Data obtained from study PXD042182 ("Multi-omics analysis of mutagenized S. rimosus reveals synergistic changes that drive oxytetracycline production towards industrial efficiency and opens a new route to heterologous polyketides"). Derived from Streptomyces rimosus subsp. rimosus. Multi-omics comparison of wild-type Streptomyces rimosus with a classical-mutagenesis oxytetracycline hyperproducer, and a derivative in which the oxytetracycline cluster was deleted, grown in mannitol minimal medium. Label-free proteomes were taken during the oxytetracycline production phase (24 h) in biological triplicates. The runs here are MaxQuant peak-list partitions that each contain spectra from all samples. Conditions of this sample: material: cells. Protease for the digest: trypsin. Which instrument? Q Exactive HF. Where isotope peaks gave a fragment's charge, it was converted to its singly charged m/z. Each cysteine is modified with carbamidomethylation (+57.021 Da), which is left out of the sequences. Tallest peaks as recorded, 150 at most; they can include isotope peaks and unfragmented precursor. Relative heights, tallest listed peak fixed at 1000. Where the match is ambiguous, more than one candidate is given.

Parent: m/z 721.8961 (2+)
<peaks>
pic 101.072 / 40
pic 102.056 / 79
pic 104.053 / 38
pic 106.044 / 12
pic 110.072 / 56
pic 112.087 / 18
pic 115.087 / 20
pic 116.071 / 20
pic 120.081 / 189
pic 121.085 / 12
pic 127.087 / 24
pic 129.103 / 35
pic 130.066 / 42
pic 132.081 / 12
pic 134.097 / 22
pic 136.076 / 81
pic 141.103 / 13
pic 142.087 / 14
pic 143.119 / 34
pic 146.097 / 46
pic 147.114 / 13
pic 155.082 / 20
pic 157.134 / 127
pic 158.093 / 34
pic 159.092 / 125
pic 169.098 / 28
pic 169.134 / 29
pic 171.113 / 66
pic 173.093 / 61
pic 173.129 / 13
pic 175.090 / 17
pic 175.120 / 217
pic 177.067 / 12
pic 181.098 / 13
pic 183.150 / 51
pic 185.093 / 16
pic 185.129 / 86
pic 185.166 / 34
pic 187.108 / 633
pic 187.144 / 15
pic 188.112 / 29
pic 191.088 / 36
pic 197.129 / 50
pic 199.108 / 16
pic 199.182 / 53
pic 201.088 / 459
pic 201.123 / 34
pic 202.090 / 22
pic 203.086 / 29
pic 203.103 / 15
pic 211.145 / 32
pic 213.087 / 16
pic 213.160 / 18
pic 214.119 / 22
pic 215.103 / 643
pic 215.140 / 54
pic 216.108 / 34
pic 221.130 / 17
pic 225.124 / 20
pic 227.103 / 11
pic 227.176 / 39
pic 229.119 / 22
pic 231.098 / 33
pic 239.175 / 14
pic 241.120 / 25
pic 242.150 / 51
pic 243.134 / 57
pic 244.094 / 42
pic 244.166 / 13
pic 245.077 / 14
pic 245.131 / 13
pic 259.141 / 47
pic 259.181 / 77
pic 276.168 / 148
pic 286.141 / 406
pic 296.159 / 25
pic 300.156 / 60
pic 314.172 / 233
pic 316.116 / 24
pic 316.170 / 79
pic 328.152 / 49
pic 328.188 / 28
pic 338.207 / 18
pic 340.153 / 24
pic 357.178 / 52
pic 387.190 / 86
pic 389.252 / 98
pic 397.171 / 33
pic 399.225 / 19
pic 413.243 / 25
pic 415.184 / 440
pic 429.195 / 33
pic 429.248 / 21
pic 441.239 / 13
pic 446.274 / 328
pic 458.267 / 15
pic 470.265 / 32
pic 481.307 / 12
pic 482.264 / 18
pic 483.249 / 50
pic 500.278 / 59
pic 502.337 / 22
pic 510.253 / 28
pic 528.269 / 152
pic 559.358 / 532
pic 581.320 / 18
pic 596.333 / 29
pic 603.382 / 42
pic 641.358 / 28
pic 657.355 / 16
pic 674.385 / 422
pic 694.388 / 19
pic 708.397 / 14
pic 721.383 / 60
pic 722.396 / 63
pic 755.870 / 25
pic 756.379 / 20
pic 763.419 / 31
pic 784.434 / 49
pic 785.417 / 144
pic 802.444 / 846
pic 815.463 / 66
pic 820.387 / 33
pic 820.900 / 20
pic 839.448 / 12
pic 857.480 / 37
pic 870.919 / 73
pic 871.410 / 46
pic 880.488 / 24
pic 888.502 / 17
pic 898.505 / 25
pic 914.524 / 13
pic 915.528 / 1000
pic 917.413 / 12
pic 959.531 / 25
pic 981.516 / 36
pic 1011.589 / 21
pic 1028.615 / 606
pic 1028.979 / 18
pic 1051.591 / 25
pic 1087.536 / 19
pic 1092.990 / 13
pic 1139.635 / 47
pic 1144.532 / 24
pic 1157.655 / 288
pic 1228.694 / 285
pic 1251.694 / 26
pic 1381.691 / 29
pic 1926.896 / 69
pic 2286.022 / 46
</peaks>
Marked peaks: imm Q = 101.07 | imm E = 102.06 | imm R-NH3 = 112.09 | int. VA-CO = 143.12 | y1-NH3 = 158.09 | int. VA = 171.11 | int. AE-CO = 173.09 | y1 = 175.12 | a2 = 187.11 | int. LT-CO = 187.14 | a2 isotope = 188.11 | int. LT-H2O = 197.13 | int. LL-CO = 199.18 | int. AE = 201.09 | int. DI-CO = 201.12 | int. AE isotope = 202.09 | b2 = 215.10 | int. LT = 215.14 | b2 isotope = 216.11 | int. EL-H2O = 225.12 | int. LL = 227.18 | int. DI = 229.12 | int. LQ = 242.15 | int. EL = 243.13 | int. QD = 244.09 | y2-NH3 = 259.14 | y2 = 276.17 | b3 = 286.14 | int. AEL-H2O = 296.16 | int. VAE = 300.16 | int. AEL = 314.17 | int. LQD = 357.18 | a4 = 387.19 | y3 = 389.25 | b4-H2O = 397.17 | int. DIGL = 399.23 | int. VAEL = 413.24 | b4 = 415.18 | y4-NH3 = 429.25 | y4 = 446.27 | y8++ = 458.27 | int. LLQD = 470.27 | b5-H2O = 510.25 | b5 = 528.27 | y5 = 559.36 | b6 = 641.36 | y6-NH3 = 657.36 | y6 = 674.39 | y7-H2O = 784.43 | y7-NH3 = 785.42 | y7 = 802.44 | y8-NH3 = 898.51 | y8 = 915.53 | y9-NH3 = 1011.59 | y9 = 1028.62 | y10 = 1157.66 | y11 = 1228.69
Top candidate: DVAELLQDIGLTR, 0.99
Mods: none
Chemical formula: C62H107N17O22
Calculated monoisotopic mass: 1441.7777 Da
Cleavages seen: 11 of 12
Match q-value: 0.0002
Organism: Streptomyces rimosus
Precursor neutral mass: 1441.778 Da
Order not shown by the fragments: D1-V2